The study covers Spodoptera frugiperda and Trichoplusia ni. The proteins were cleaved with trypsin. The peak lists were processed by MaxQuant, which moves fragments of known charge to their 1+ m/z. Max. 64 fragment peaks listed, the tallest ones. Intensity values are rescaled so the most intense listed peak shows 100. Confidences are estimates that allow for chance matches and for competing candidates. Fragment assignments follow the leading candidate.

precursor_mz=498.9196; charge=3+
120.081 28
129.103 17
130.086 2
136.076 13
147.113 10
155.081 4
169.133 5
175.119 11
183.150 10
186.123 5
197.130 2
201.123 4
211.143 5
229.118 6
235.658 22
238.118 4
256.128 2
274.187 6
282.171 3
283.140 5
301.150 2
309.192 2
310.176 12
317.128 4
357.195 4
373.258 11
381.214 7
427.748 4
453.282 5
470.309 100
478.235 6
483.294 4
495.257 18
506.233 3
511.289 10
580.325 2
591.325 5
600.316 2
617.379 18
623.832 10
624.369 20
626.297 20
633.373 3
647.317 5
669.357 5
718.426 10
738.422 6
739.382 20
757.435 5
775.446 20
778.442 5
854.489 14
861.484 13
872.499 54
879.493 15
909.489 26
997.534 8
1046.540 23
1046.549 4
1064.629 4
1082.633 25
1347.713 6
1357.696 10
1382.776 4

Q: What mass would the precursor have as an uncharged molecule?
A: Taking the proton mass 1.00728 off the m/z and then multiplying by 3 gives 1493.737 Da.

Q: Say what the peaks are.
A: 129.103 = y1-H2O, 130.086 = y1-NH3, 136.076 = imm. Y, 147.113 = y1, 310.176 = y2, 317.128 = internal MNA, 381.214 = y3, 478.235 = y4-NH3, 495.257 = y4, 580.325 = y10²⁺, 623.832 = y11²⁺, 626.297 = y5, 739.382 = y6, 909.489 = y8, 1046.549 = y9, 1347.713 = y12

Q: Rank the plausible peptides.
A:
1) M[+15.9949]TSLHGILMNAYK (confidence 99%)

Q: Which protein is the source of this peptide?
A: Protein argonaute-2-like (LOC113497680, A0A7E5VYF7, Trichoplusia ni), residues 725 to 737.

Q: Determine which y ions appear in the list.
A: y1, y2, y3, y4, y5, y6, y8, y9, y10, y11 and y12.

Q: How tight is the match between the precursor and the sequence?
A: The m/z should be 498.9196 in theory, so the error is -0.1 ppm.